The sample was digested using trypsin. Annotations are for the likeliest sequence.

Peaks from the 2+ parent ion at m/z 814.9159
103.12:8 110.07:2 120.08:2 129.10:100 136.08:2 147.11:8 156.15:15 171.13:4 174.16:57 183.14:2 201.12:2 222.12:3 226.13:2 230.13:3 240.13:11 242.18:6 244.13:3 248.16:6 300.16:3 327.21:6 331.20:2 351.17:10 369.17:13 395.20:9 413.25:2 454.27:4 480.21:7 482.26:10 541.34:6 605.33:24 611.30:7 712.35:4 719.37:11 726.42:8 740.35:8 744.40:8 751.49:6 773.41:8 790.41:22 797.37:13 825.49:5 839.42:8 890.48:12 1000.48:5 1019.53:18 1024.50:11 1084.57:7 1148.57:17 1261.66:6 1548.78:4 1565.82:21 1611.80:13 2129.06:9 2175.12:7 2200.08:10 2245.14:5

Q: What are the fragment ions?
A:
147.11: y_1 +K
248.16: y_2 +T
395.20: y_3 +M[+15.9949]
605.33: y_5 +PI
719.37: y_6 +N
790.41: y_7 +A
240.13: b_2 +[-17.0265]-QK
369.17: b_3 +E
482.26: b_4 +L
611.30: b_5 +E
740.35: b_6 +E
839.42: b_7 +V
1024.50: b_9 +AN
129.10: y_1-H2O
331.20: y_3-CH4SO
541.34: y_5-CH4SO
726.42: y_7-CH4SO
222.12: b_2-H2O
351.17: b_3-H2O
454.27: a_4
712.35: a_6
300.16: internal EVA

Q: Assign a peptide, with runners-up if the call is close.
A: [-17.0265]-QKELEEVANPIM[+15.9949]TK
Conf.: confident, 99%